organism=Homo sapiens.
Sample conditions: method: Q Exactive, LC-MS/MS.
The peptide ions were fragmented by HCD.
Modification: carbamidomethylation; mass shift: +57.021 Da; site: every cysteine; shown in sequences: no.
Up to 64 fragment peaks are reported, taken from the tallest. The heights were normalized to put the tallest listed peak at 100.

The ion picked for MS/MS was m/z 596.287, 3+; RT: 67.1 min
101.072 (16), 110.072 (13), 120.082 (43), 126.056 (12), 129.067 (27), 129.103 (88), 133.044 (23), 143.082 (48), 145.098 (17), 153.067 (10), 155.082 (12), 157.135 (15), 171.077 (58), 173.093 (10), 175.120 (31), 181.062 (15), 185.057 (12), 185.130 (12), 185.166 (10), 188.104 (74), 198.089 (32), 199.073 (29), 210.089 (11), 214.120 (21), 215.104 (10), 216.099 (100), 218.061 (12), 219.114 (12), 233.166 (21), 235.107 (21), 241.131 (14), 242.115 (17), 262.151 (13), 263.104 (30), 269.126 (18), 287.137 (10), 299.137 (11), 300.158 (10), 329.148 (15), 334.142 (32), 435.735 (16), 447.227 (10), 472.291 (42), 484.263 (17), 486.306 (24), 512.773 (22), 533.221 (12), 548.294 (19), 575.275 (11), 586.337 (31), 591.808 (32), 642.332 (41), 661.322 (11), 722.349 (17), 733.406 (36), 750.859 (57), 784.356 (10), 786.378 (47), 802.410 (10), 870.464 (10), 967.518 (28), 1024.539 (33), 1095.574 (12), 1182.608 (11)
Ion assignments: 175.12: y1 | 262.15: y2 | 472.29: y4 | 586.34: y5 | 733.41: y6 | 870.46: y7 | 435.74: y7²⁺ | 967.52: y8 | 484.26: y8²⁺ | 1024.54: y9 | 512.77: y9²⁺ | 1095.57: y10 | 548.29: y10²⁺ | 1182.61: y11 | 591.81: y11²⁺ | 642.33: y12²⁺ | 722.35: y13²⁺ | 750.86: y14²⁺ | 786.38: y15²⁺ | 216.10: b2 | 287.14: b3 | 198.09: b2-H2O | 199.07: b2-NH3 | 269.13: b3-H2O | 188.10: a2 | 101.07: int AG-CO | 129.07: int AG | 145.10: int TA-CO | 155.08: int GP | 173.09: int TA | 218.06: int GC | 110.07: imm. H | 120.08: imm. F | 133.04: imm. C(cam)
Peptide: NTAGCTSAGPHFNPLSR
Probability correct: 0.99
Mods: only the fixed ones
Formula: C74H115N25O25S
Precursor neutral mass: 1785.839 Da